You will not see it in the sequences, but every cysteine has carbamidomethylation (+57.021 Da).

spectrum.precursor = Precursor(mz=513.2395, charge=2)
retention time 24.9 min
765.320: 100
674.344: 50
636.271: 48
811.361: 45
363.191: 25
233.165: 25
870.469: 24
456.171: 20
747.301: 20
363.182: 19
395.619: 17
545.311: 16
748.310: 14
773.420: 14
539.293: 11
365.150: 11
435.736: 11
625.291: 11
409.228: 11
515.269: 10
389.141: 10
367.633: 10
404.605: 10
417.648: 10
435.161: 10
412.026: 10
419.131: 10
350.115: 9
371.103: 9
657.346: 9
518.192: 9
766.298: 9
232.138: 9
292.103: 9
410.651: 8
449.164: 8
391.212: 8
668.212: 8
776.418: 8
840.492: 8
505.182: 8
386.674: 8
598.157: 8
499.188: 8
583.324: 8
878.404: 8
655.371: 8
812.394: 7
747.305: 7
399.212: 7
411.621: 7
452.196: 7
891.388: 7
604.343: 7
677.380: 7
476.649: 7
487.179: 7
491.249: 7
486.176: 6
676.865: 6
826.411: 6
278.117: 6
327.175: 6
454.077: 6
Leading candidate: FIETGDMRG, confident, 99%
Chemical formula: C43H68N12O15S
Mass error: -0.3 ppm
Intensity explained: 27%
Backbone bonds with an ion: 6 of 8
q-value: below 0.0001
From protein: Succinyl-CoA:coenzyme A transferase (CCNA_03840, A0A0H3CG62)
Organism: Caulobacter vibrioides
Observed mass: 1024.464 Da
Residues whose order the peaks leave open: G5-D6, R8-G9
Peak identities: y2 232.138 | a2 233.165 | y3 363.182 | b4 491.249 | y5-NH3 518.192 | y6 636.271 | y7-H2O 747.305 | y7 765.320 | y8 878.404

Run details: Organism: Caulobacter vibrioides NA1000. Conditions of this sample: strain: NA1000; material: whole cells. Proteins were digested with trypsin. Acquired on timsTOF Pro.